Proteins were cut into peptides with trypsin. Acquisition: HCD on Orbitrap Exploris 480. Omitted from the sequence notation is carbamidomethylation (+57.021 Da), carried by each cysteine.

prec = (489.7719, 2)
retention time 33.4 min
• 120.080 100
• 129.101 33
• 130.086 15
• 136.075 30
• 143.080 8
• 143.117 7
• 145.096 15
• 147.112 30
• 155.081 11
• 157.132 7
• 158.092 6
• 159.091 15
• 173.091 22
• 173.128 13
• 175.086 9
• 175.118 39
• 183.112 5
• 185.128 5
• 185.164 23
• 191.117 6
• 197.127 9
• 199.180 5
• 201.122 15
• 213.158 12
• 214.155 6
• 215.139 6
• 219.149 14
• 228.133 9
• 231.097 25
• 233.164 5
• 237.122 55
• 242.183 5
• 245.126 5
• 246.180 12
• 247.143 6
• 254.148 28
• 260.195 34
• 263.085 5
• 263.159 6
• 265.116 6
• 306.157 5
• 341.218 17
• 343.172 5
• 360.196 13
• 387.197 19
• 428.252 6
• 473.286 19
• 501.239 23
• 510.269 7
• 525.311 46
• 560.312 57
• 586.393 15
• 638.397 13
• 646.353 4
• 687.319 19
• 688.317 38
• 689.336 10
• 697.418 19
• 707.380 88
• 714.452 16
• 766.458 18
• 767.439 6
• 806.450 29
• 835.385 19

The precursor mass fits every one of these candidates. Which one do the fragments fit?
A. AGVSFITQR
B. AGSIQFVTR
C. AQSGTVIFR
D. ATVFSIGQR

D.

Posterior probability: 99%
What each peak is:
* 120.08 = F immonium
* 707.38 = y6
* 560.31 = y5
* 175.12 = y1
* 806.45 = y7
* 254.15 = b3-H2O
* 173.09 = b2
* 473.29 = y4
* 145.10 = a2
* 360.20 = y3
* 155.08 = b2-H2O
* 158.09 = y1-NH3
* 343.17 = y3-NH3